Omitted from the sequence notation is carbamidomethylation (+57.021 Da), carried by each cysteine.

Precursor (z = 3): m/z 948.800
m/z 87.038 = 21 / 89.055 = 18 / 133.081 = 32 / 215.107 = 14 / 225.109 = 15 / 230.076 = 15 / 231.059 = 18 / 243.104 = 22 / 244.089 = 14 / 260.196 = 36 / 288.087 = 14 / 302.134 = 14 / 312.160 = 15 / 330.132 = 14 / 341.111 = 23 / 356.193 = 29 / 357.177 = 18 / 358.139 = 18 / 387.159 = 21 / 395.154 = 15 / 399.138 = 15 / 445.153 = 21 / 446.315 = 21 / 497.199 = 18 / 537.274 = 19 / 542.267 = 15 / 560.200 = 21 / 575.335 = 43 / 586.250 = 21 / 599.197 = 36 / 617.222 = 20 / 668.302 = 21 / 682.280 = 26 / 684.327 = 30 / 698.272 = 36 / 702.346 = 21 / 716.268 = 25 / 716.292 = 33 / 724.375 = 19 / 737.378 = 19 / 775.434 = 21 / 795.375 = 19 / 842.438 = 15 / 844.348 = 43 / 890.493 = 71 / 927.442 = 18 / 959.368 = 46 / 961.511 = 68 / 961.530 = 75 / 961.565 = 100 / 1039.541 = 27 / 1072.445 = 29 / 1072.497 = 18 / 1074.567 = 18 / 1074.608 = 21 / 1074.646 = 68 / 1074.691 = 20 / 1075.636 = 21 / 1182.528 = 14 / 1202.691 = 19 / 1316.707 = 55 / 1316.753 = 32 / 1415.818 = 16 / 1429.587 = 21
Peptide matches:
- N(+0.98)DVDDGVQDIQNDVNQLADSLESVLK | almost certain, 98%
Elemental formula: C117H190N32O50 | Explained intensity: 38% | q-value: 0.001 | Protein: Uncharacterized protein YgaM (ygaM, P0ADQ9) | Taxon: Escherichia coli
Peak labels: 231.059 -> b2, 260.196 -> y2, 302.134 -> a3, 330.132 -> b3, 356.193 -> int(IQN), 357.177 -> int(QDI), 358.139 -> int(QND), 445.153 -> b4, 575.335 -> y5, 599.197 -> b6-H2O, 698.272 -> b7-H2O, 716.268 -> b7, 844.348 -> b8, 890.493 -> y8, 959.368 -> b9, 961.511 -> y9, 1072.445 -> b10, 1074.608 -> y10, 1316.707 -> y12, 1429.587 -> b13

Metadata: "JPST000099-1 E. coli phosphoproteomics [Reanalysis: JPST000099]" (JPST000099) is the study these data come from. Species: Escherichia coli. Recorded for this sample: extract: phosphopeptide enrichment. Digestion protease: trypsin. Analysis was carried out on TripleTOF 5600.